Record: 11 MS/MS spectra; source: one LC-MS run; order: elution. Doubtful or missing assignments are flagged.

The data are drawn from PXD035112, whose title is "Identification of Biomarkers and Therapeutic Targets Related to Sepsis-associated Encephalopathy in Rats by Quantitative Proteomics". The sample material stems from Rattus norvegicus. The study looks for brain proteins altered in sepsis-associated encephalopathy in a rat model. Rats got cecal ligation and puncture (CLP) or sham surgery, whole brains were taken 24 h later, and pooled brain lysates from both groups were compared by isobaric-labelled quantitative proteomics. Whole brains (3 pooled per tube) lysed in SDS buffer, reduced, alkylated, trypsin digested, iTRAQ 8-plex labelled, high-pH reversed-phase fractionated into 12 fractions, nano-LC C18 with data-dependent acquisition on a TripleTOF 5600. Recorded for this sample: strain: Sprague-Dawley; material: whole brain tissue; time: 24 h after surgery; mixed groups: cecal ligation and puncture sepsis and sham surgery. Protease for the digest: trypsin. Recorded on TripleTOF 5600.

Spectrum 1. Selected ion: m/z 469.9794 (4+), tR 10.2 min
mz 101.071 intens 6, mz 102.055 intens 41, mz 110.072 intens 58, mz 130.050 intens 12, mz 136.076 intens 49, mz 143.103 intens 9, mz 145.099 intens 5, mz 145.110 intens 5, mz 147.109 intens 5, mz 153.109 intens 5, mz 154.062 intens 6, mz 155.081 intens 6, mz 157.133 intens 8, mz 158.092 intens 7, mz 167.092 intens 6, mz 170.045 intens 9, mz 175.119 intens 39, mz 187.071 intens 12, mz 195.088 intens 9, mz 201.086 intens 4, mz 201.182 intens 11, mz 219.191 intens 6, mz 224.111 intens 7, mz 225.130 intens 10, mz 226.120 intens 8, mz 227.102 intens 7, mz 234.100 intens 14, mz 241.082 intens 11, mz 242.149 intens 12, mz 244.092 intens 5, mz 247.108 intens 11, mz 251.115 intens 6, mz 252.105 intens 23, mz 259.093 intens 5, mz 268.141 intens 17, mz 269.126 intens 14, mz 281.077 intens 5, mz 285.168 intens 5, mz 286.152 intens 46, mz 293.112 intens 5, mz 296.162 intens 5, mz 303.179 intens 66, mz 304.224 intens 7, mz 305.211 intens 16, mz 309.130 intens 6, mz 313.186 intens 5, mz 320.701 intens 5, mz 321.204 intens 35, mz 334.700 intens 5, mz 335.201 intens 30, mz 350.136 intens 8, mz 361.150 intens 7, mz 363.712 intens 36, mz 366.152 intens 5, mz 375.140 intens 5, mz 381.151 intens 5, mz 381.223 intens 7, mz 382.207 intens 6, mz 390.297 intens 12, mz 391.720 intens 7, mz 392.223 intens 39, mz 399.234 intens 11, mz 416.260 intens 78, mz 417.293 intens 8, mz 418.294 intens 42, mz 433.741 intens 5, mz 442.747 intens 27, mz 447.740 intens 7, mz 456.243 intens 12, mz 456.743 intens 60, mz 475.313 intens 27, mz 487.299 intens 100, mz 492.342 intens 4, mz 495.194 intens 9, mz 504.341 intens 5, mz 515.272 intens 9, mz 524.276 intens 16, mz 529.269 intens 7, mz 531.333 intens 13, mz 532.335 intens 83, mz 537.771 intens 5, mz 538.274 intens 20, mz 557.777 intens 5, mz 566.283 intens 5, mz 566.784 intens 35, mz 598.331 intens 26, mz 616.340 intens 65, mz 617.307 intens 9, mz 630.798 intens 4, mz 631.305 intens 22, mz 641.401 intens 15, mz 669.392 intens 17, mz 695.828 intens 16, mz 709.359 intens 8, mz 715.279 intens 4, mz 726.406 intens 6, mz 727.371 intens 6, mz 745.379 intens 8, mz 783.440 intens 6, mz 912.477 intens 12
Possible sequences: no peptide assigned

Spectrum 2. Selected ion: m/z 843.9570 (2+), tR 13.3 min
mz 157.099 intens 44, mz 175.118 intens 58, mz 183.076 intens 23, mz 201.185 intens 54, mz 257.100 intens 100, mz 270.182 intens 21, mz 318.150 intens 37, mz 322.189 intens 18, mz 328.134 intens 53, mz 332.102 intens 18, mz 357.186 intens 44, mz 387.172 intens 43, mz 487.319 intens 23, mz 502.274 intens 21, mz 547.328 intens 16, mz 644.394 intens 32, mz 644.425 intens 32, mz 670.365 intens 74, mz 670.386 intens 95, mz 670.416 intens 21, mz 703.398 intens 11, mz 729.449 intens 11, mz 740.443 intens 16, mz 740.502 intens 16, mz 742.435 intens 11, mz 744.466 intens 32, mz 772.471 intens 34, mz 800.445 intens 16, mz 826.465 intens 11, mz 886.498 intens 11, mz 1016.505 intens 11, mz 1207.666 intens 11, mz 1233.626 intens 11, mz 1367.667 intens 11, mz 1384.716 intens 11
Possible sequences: no peptide assigned

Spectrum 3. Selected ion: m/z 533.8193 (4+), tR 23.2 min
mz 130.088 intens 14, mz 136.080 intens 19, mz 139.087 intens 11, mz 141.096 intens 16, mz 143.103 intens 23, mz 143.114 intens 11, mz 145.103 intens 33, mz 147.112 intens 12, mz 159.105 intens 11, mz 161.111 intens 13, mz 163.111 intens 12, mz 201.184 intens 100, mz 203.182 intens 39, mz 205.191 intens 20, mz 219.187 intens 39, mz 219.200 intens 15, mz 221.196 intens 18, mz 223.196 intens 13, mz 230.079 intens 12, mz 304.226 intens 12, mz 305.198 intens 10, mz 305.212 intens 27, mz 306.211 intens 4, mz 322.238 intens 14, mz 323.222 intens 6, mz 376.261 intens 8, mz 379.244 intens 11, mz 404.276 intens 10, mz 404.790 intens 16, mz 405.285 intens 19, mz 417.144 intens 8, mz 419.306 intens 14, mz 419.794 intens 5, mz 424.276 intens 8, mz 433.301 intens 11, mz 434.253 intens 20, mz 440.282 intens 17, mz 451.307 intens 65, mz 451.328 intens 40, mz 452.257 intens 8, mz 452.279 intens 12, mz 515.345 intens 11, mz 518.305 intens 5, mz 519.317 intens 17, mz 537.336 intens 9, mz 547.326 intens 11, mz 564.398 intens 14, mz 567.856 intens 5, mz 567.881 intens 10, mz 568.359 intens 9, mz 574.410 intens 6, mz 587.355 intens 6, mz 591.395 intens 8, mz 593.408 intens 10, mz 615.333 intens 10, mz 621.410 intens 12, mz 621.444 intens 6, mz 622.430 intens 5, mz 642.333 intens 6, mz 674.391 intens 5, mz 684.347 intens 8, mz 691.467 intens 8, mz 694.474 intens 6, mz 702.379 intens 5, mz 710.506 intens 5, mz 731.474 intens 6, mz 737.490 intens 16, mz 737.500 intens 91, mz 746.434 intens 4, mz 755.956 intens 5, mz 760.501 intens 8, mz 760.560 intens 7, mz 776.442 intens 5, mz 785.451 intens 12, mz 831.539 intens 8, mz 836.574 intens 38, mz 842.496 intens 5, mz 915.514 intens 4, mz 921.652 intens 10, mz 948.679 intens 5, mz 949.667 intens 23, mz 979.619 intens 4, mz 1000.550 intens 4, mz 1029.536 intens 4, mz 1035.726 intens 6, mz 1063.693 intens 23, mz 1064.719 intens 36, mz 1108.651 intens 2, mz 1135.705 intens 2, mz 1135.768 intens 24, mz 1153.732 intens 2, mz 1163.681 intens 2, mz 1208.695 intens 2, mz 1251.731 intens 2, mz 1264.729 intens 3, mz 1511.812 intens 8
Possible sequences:
  [iTRAQ8plex]-K[iTRAQ8plex]VINAFDDGLK[iTRAQ8plex] - 0.65
Ion assignments: {"y1": 451.307, "y2": 564.398, "y3": 621.410, "b1": 737.500, "b2": 836.574, "b3": 949.667, "b4": 1063.693, "b5++": 567.881, "y1-H2O": 433.301, "b9-NH3++": 776.442, "a3": 921.652, "cleaved tag": 305.212}

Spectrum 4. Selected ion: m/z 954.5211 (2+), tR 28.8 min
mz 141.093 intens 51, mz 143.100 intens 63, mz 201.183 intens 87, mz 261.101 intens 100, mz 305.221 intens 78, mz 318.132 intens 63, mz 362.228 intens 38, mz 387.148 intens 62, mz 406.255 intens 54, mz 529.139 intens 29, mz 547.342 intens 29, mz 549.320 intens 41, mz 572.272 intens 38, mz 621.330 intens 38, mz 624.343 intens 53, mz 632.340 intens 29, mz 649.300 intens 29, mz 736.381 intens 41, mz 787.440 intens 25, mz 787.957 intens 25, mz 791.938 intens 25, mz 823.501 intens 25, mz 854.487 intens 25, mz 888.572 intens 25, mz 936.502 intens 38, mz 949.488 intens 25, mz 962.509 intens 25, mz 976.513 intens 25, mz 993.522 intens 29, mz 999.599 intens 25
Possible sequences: none found

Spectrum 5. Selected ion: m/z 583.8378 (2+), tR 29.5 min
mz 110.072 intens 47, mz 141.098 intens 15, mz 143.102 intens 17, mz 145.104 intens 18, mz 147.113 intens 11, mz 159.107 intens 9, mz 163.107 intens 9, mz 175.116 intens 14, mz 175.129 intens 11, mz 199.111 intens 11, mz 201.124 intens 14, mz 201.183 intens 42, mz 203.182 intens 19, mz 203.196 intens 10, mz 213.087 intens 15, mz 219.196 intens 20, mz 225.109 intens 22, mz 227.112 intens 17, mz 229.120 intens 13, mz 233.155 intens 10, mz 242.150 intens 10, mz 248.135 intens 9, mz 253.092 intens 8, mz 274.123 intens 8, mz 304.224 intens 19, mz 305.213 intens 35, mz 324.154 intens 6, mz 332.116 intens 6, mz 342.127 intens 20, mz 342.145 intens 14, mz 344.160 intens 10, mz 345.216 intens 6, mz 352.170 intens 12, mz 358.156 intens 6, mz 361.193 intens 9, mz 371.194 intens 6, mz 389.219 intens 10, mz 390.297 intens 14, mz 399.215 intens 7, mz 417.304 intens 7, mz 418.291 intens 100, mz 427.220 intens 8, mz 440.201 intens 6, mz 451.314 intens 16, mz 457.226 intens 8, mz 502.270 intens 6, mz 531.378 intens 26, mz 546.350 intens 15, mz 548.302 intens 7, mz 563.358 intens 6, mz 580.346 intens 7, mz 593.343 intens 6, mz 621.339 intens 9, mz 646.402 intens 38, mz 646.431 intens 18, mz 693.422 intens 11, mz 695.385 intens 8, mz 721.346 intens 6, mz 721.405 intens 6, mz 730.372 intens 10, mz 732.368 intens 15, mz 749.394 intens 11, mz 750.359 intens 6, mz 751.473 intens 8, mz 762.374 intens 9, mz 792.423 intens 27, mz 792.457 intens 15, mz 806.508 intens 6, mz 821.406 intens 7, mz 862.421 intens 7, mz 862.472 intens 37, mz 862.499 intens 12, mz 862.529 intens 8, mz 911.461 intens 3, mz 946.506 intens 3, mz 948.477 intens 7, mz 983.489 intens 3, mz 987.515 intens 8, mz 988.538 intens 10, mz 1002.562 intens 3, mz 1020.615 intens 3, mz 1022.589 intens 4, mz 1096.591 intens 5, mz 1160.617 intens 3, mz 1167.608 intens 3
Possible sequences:
  [iTRAQ8plex]-LQFIADR - 0.60
Ion assignments: {"y1": 175.116, "y5": 621.339, "y6": 749.394, "b1": 418.291, "b2": 546.350, "b3": 693.422, "b4": 806.508, "y3-NH3": 344.160, "y4-NH3++": 229.120, "y6-NH3": 732.368, "a1": 390.297, "cleaved tag": 305.213}

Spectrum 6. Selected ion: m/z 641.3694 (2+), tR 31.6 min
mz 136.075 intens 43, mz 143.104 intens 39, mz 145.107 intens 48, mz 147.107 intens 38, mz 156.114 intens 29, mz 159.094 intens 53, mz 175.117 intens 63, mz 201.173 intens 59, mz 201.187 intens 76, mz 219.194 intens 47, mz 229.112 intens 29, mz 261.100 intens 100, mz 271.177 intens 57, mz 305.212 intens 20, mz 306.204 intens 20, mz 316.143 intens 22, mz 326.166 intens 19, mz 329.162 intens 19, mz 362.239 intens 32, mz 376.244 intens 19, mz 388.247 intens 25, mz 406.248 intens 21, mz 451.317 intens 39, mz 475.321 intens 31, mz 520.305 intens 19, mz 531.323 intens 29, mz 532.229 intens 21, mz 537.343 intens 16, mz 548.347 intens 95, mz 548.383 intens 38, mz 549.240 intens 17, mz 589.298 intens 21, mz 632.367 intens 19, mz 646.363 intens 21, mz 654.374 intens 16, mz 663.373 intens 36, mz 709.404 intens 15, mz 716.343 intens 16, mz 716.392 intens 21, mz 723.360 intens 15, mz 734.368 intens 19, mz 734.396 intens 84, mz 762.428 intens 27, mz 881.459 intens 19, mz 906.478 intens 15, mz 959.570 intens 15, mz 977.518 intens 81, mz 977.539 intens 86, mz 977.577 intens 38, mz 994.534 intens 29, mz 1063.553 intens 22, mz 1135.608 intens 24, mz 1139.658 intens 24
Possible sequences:
  [iTRAQ8plex]-TNVDFLLR - 0.90
Theoretical neutral mass: 1280.7395 Da | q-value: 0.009 | Taxon: Rattus norvegicus
Ion assignments: {"y1": 175.117, "y4": 548.347, "y5": 663.373, "b2": 520.305, "b4": 734.396, "b5": 881.459, "b6": 994.534, "y2-NH3": 271.177, "y4-NH3": 531.323, "y5-NH3": 646.363, "b4-H2O": 716.392, "b6-NH3": 977.518, "parent-H2O++": 632.367, "cleaved tag": 305.212}

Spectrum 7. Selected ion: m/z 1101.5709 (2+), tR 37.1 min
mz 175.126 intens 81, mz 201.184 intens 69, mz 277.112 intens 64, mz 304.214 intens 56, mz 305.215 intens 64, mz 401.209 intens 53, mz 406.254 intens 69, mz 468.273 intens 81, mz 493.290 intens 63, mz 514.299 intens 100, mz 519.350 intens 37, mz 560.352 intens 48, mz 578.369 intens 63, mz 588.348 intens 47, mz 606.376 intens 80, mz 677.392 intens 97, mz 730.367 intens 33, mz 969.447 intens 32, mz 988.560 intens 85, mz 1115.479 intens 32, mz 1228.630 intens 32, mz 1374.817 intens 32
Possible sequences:
  [iTRAQ8plex]-YTFEEIQQETDIPER - 0.85
Theoretical neutral mass: 2201.0795 Da | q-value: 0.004 | Taxon: Rattus norvegicus
Ion assignments: {"y3": 401.209, "y4": 514.299, "y6": 730.367, "y10": 1228.630, "b1": 468.273, "y8-H2O": 969.447}

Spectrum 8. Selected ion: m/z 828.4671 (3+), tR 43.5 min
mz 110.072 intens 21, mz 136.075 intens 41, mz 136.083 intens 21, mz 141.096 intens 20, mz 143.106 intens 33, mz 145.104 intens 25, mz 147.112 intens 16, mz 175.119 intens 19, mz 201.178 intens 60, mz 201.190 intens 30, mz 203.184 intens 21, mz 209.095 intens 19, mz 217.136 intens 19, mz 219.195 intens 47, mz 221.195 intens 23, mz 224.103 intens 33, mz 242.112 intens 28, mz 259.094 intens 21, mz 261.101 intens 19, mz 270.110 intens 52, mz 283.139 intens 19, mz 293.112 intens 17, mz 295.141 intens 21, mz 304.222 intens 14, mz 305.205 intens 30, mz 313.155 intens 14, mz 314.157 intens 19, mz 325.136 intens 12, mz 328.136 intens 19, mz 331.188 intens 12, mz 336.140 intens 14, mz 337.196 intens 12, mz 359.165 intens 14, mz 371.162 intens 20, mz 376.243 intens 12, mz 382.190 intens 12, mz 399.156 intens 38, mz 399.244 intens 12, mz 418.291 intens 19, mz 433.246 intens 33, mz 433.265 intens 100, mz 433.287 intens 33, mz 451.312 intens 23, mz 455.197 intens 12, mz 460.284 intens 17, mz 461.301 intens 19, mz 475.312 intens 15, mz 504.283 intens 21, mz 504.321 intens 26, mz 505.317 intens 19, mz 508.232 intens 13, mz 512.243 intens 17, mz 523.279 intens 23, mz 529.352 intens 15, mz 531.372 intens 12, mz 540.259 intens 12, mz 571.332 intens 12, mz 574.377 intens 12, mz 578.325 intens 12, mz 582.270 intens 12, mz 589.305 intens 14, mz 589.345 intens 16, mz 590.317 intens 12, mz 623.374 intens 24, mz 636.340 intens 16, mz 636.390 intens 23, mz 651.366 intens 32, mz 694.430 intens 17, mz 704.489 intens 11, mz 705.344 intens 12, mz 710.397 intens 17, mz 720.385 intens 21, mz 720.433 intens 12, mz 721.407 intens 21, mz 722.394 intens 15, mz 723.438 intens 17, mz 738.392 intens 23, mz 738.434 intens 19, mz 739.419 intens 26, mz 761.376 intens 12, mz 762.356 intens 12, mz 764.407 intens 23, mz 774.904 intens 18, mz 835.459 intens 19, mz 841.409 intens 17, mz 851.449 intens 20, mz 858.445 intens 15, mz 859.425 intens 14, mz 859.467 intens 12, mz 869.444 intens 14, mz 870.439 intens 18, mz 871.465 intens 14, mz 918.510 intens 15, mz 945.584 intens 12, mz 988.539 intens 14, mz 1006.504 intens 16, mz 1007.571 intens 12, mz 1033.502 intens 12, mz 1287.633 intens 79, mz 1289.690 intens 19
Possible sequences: no peptide assigned

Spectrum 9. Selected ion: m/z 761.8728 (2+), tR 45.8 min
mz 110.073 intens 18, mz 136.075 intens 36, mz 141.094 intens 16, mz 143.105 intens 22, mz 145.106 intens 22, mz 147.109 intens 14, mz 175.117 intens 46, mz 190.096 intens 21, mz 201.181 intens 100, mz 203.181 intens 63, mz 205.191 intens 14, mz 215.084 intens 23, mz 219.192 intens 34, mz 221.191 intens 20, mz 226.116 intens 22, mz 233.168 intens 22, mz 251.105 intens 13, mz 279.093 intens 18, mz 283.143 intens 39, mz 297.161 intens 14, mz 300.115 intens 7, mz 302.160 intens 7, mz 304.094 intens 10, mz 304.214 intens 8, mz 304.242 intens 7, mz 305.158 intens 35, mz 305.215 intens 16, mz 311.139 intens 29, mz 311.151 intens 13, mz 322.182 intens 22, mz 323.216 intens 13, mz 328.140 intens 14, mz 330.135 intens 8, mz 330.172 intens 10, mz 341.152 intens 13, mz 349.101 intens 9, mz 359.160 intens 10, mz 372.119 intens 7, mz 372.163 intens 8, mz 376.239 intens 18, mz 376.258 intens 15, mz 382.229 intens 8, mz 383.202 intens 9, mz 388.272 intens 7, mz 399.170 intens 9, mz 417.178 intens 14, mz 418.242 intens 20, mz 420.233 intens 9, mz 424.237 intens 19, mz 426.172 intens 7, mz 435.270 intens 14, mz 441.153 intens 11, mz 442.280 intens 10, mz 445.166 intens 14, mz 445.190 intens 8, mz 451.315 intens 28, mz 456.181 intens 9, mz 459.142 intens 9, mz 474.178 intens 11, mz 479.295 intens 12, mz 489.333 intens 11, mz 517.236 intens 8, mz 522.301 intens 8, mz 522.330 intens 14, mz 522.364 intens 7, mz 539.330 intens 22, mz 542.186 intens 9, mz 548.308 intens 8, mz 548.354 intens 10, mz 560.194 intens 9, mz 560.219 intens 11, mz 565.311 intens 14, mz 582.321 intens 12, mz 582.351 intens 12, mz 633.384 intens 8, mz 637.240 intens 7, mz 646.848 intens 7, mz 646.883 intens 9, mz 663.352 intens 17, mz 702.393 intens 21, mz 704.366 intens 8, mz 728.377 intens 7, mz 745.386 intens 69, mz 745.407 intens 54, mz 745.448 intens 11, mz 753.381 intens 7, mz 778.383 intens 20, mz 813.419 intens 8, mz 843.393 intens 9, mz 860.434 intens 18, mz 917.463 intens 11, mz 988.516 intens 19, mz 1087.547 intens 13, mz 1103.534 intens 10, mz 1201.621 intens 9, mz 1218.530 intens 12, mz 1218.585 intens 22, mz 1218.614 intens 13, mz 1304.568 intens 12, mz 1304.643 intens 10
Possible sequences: unknown

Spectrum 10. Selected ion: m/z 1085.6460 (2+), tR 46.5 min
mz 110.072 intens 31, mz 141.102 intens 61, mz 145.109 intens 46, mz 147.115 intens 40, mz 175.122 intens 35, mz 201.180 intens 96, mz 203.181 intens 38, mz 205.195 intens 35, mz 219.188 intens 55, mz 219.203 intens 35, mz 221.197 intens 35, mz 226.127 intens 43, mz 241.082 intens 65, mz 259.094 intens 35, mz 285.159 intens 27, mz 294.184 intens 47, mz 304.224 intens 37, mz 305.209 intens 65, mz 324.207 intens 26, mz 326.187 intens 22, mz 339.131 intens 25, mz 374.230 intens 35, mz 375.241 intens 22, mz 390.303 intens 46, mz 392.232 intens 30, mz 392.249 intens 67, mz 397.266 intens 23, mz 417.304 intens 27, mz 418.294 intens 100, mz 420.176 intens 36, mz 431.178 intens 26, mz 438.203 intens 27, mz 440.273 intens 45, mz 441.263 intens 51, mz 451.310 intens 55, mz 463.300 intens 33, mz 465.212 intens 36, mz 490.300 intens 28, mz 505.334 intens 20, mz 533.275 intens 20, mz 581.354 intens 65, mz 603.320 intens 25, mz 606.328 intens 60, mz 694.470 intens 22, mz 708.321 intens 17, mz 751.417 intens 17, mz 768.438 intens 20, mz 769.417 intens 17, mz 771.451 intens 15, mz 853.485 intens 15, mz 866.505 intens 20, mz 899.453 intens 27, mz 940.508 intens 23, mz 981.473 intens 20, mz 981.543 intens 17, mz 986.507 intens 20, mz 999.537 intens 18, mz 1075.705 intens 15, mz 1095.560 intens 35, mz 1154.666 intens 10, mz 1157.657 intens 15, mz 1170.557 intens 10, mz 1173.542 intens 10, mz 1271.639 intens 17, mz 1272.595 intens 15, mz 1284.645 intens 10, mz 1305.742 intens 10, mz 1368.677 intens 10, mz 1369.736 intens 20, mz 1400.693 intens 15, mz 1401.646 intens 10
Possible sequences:
  [iTRAQ8plex]-IYIGDDNPLTLTVK[iTRAQ8plex] - 0.30
Ion assignments: {"y1": 451.310, "y7": 1075.705, "b1": 418.294, "b2": 581.354, "b5": 866.505, "b7": 1095.560, "a1": 390.303, "cleaved tag": 305.209}

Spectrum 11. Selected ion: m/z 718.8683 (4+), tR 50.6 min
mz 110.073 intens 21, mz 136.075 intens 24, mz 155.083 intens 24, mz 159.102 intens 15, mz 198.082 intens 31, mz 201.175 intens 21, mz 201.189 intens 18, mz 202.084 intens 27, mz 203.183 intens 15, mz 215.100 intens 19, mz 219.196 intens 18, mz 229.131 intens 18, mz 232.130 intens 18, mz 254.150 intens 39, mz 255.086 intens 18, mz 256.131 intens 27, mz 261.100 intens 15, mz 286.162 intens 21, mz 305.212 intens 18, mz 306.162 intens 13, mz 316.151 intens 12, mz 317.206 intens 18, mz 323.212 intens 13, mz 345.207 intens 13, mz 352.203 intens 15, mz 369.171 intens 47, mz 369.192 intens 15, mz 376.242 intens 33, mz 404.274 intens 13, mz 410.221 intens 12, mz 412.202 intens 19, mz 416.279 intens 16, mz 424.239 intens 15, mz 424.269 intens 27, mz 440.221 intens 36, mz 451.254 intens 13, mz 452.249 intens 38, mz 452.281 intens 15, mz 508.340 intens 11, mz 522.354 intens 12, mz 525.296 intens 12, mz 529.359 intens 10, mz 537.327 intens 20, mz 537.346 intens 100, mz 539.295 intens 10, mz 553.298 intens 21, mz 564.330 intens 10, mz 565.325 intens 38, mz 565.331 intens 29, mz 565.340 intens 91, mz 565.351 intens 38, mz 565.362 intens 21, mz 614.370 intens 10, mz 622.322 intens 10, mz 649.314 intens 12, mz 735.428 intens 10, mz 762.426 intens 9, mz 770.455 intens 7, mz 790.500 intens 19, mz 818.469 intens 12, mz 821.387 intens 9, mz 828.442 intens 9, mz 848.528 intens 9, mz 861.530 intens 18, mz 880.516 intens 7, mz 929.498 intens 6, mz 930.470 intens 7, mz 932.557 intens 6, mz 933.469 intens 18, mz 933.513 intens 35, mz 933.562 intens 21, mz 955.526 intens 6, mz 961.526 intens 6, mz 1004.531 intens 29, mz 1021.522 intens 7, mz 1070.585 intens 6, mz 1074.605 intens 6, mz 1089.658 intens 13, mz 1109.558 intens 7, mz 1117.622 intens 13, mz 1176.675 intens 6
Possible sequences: no reliable match